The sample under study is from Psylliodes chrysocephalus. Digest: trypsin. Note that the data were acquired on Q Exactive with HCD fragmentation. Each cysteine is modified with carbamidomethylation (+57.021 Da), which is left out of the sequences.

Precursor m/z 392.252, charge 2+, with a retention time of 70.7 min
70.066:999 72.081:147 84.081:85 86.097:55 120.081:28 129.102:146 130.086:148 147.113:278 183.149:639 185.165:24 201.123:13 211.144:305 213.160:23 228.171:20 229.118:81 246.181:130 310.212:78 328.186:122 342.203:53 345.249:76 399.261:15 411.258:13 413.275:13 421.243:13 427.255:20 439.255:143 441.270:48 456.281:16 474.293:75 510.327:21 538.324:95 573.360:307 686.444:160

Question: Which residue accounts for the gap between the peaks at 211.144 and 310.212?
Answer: The gap is 99.068, which matches valine (V), residue mass 99.068.

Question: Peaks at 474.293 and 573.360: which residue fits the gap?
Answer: Difference 99.067, in line with valine (V) (residue mass 99.068).

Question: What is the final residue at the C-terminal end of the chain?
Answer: Lysine, written K.

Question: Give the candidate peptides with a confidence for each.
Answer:
- PLVEVVK	99%

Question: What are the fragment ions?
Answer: 70.07 = immonium P; 72.08 = immonium V; 84.08 = immonium K-NH3; 86.10 = immonium L/I; 129.10 = y1-H2O; 130.09 = y1-NH3; 147.11 = y1; 183.15 = a2; 185.17 = int(LV-CO); 201.12 = int(VE-CO); 211.14 = b2; 213.16 = int(LV); 228.17 = y2-H2O; 229.12 = int(VE); 246.18 = y2; 310.21 = b3; 328.19 = int(VEV); 342.20 = int(LVE); 345.25 = y3; 411.26 = a4; 421.24 = b4-H2O; 427.26 = int(VEVV); 439.26 = b4; 441.27 = int(LVEV); 456.28 = y4-H2O; 474.29 = y4; 510.33 = a5; 538.32 = b5; 573.36 = y5; 686.44 = y6

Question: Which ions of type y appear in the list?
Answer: y1, y2, y3, y4, y5 and y6.